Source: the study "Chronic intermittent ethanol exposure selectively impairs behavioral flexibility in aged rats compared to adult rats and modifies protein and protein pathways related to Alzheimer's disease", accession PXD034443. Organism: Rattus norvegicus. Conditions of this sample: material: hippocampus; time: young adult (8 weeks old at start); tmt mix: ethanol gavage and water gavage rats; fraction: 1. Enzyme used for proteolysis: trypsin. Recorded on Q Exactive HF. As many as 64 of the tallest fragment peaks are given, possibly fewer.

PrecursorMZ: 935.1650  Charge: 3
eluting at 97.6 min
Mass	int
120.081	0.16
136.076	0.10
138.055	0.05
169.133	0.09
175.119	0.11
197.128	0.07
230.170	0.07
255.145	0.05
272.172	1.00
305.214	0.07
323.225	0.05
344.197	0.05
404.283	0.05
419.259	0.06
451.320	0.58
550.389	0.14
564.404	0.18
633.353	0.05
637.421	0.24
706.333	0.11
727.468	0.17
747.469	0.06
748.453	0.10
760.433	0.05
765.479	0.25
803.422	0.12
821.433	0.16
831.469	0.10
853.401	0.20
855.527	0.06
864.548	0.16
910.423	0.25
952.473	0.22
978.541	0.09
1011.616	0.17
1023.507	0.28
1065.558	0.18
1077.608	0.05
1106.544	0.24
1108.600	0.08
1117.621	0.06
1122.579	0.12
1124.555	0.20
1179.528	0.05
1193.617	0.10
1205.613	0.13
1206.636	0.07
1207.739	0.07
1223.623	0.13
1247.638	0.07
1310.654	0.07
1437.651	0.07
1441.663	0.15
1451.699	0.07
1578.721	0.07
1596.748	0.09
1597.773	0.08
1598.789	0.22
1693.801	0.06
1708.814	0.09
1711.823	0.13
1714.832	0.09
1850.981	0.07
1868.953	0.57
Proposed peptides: {"[TMTpro]-DDNGFGLTVSGDNPVFVQSVK[TMTpro]": "99%"}
Calculated monoisotopic mass: 2802.4685 Da; Error: +1.7 ppm; Share of listed intensity explained: 45%; Backbone bonds with an ion: 15 of 20; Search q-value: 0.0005; Species: Rattus norvegicus; Order taken from the database: D1-G4, G11-N13
Fragment ions: 120.081 (imm(F)), 169.133 (PV-28 internal), 197.128 (PV internal), 305.214 (whole tag), 344.197 (PVF internal), 451.320 (y1), 550.389 (y2), 637.421 (y3), 706.333 (b4), 747.469 (y4-18), 748.453 (y4-17), 765.479 (y4), 831.469 (y13-18(2+)), 853.401 (b5), 864.548 (y5), 910.423 (b6), 1011.616 (y6), 1023.507 (b7), 1106.544 (b8-18), 1124.555 (b8), 1205.613 (b9-18), 1207.739 (y8), 1223.623 (b9), 1310.654 (b10), 1596.748 (b13), 1693.801 (b14)